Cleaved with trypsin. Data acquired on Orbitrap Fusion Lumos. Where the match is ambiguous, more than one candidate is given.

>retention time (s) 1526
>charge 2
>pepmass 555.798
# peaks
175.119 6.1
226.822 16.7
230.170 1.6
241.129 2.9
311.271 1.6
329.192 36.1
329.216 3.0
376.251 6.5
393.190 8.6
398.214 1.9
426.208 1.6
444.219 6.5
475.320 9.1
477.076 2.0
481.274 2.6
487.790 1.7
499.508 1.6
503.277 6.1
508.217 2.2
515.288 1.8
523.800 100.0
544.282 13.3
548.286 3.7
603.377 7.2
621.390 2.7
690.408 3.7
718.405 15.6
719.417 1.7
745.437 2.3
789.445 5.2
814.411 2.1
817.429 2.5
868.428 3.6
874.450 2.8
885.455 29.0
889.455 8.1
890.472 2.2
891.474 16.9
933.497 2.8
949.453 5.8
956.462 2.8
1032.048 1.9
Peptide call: [TMTpro]-AVQN[Deamidated]AM[Oxidation]R [0.99]
Mods: a TMTpro tag on the N-terminus, deamidation on N4 and oxidation on M6; Monoisotopic mass: 1109.5824 Da; Explained intensity: 58%; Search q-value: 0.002; Precursor neutral mass: 1109.581 Da; Residues the ladder does not order: none
Fragment assignments: 175.12 is y1 | 393.19 is y3 | 508.22 is y4 | 376.25 is b1 | 475.32 is b2 | 603.38 is b3 | 718.41 is b4 | 789.45 is b5 | 329.19 is y3-64 | 444.22 is y4-64 | 690.41 is a4 | 523.80 is p-64^2